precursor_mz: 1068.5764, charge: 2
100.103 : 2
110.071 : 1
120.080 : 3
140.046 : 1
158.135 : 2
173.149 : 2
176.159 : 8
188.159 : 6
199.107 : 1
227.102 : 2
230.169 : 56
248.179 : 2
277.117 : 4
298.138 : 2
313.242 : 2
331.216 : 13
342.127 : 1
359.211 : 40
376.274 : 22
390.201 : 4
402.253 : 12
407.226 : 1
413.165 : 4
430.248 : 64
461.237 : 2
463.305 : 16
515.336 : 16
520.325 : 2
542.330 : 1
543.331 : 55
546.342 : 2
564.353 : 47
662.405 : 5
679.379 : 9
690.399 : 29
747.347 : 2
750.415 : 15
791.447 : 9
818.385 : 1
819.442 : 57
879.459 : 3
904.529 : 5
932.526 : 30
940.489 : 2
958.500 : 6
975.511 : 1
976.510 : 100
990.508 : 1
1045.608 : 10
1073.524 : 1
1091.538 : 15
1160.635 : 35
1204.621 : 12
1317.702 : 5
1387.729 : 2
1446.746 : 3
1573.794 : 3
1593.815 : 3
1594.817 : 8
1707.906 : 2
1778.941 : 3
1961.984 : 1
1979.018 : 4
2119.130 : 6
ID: (tmt)-EAIFEIIDPEADTSK(tmt) [high, 99%]
Mass error: -1.0 ppm
Share of listed intensity explained: 92%
Cleavages seen: 14 of 14
Source protein: Sulfide:quinone oxidoreductase, mitochondrial (NEMVEDRAFT_v1g157740, A7REX4)
Precursor neutral mass: 2135.138 Da
Peak identities: 376.274 = y1+, 463.305 = y2+, 564.353 = y3+, 679.379 = y4+, 750.415 = y5+, 879.459 = y6+, 976.510 = y7+, 1091.538 = y8+, 1204.621 = y9+, 1317.702 = y10+, 1446.746 = y11+, 1593.815 = y12+, 359.211 = b1+, 430.248 = b2+, 543.331 = b3+, 690.399 = b4+, 819.442 = b5+, 932.526 = b6+, 1045.608 = b7+, 1160.635 = b8+, 546.342 = y3-H2O+, 958.500 = y7-H2O+, 1073.524 = y8-H2O+, 331.216 = a1+, 402.253 = a2+, 515.336 = a3+, 662.405 = a4+, 791.447 = a5+, 904.529 = a6+, 199.107 = PE-CO internal, 227.102 = PE internal, 277.117 = FE internal, 298.138 = PEA internal, 342.127 = DPE internal, 390.201 = IFE internal, 413.165 = DPEA internal, 461.237 = AIFE internal, 120.080 = imm. F, 230.169 = intact tag

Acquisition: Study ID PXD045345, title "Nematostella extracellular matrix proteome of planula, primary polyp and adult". The sample under study is from Nematostella vectensis. Recorded for this sample: material: decellularized mesoglea (extracellular matrix). Digested with trypsin. These spectra were measured on Q Exactive.